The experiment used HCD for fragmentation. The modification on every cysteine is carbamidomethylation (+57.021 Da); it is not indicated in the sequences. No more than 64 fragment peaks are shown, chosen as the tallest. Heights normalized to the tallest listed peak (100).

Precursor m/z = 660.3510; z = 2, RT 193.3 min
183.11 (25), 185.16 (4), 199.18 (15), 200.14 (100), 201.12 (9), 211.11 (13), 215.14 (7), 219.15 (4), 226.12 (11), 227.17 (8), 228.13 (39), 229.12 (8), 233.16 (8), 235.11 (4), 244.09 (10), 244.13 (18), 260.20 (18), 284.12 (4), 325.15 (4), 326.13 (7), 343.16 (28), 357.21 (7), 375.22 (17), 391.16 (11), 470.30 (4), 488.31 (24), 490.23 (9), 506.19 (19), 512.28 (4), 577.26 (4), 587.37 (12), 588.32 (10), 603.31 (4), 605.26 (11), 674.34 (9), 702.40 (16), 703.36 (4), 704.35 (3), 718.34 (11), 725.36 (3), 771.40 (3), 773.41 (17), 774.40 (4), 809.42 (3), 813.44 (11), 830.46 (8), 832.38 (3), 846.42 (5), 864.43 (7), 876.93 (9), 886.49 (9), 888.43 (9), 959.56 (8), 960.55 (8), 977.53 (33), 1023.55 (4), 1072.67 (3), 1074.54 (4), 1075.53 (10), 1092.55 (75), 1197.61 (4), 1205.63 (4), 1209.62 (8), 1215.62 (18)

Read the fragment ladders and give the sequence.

The precursor at m/z 660.3510, charge 2+, has a neutral mass of 1318.687 Da.

Reading from the C-terminal end, the y series starts at water plus a proton (19.018):
y2 260.20: +241.18 = a gap (could be K + L/I, in either order)
y3 375.22: +115.02 = D
y4 488.31: +113.09 = L/I
y5 587.37: +99.06 = V
y6 702.40: +115.03 = D
y7 830.46: +128.06 = Q
y8 977.53: +147.07 = F
y9 1092.55: +115.02 = D
y10 1205.63: +113.08 = L/I
Last y ion to whole peptide (MH+): 114.06 = N

b ions, from the N-terminus, starting at a proton (1.007):
b2 228.13: +227.12 = a gap (could be A + R, or L/I + N, or Q + V, in either order)
b3 343.16: +115.03 = D
b4 490.23: +147.07 = F
b(n) 832.38: +342.15 = a gap, left open

Sequence with mass gaps: NLDFQDVLD(241.18 Da). L stands for leucine or isoleucine, which have the same mass.

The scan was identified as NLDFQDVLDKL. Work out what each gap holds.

KL accounts for the 241.18 gap (calc. 241.179).
Whole peptide: calculated 1318.677 Da, measured 1318.687.

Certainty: very high
Ion assignments: [(260.20, "y2"), (375.22, "y3"), (488.31, "y4"), (587.37, "y5"), (702.40, "y6"), (830.46, "y7"), (977.53, "y8"), (1092.55, "y9"), (1205.63, "y10"), (228.13, "b2"), (343.16, "b3"), (490.23, "b4"), (832.38, "b7"), (357.21, "y3-H2O"), (470.30, "y4-H2O"), (813.44, "y7-NH3"), (1074.54, "y9-H2O"), (1075.53, "y9-NH3"), (211.11, "b2-NH3"), (325.15, "b3-H2O"), (326.13, "b3-NH3"), (200.14, "a2"), (201.12, "LD-CO internal"), (229.12, "LD internal"), (244.09, "QD internal"), (244.13, "DK internal"), (391.16, "DFQ internal"), (506.19, "DFQD internal")]